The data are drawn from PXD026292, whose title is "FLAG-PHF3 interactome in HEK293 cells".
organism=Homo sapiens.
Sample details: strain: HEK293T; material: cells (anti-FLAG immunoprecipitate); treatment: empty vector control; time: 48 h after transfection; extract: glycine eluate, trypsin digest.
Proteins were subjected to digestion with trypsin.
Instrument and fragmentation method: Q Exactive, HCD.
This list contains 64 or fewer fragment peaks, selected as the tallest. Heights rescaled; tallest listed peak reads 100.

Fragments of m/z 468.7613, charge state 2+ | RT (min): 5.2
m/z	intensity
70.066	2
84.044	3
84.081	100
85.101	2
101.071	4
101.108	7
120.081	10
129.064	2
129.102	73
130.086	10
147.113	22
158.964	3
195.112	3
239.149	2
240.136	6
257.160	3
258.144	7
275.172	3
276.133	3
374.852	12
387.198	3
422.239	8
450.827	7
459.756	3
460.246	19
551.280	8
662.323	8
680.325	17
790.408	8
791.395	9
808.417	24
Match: KKEEFQK
Certainty: 99%
Close rivals: none found
Mods: none
Formula: C42H69N11O13
Intensity explained: 88%
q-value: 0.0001
Order taken from the database: none
Marked peaks: 147.113 = y1; 275.172 = y2; 422.239 = y3; 551.280 = y4; 680.325 = y5; 808.417 = y6; 258.144 = b4²⁺; 790.408 = b6; 129.102 = y1-H2O; 130.086 = y1-NH3; 257.160 = y2-H2O; 791.395 = y6-NH3; 387.198 = b6-NH3²⁺; 101.108 = a1; 459.756 = parent-H2O²⁺; 460.246 = parent-NH3²⁺; 276.133 = internal FQ; 84.044 = Imm-E-H2O; 84.081 = Imm-K-NH3; 101.071 = Imm-Q; 120.081 = Imm-F